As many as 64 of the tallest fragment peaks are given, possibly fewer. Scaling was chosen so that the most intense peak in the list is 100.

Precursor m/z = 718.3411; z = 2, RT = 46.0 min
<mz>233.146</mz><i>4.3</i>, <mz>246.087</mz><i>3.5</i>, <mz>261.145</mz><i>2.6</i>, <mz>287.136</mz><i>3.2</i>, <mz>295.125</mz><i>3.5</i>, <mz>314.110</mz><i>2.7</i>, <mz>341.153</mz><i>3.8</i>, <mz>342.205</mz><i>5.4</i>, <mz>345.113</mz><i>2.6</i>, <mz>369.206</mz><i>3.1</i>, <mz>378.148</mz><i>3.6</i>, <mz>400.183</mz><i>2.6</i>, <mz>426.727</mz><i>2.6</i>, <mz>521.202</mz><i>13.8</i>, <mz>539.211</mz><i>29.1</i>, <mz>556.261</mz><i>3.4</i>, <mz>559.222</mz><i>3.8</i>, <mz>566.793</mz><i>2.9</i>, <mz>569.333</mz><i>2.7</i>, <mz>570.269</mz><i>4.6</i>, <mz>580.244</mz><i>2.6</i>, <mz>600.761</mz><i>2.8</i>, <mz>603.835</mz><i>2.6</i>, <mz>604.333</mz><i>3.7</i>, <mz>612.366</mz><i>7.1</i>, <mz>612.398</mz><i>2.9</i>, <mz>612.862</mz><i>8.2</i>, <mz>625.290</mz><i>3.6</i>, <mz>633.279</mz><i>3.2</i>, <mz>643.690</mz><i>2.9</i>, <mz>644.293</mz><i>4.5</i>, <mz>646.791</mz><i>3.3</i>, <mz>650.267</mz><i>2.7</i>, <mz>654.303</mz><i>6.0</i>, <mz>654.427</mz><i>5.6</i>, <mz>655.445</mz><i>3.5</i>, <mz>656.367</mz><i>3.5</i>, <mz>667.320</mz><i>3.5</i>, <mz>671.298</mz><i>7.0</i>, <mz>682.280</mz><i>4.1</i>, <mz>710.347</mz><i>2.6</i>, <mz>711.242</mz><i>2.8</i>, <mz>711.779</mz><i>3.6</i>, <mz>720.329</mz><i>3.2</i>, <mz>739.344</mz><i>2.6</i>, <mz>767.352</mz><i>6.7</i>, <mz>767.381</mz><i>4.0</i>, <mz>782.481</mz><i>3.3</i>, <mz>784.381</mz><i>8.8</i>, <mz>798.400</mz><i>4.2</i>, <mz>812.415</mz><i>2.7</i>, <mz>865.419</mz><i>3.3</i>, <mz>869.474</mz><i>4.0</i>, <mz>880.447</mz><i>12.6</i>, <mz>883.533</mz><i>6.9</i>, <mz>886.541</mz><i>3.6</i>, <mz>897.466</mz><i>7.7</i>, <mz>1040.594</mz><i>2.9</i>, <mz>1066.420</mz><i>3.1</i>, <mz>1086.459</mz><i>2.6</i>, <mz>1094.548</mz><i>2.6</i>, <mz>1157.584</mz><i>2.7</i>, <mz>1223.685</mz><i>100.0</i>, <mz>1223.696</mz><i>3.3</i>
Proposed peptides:
1. ILDVNDNIPYME, likely
Neutral mass: 1434.668 Da
Fragment ions: 539.211 y(4), 342.205 b(3), 784.381 b(7), 897.466 b(8), 1157.584 b(10), 521.202 y(4)-18, 767.352 b(7)-17, 880.447 b(8)-17, 869.474 a(8)

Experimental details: Organism: Caulobacter vibrioides NA1000. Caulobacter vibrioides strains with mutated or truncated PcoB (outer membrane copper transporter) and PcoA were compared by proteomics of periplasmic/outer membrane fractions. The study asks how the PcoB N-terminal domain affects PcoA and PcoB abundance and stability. Sample conditions: strain: NA1000; medium: PYE. The proteins were cleaved with trypsin. The instrument in this experiment was timsTOF Pro.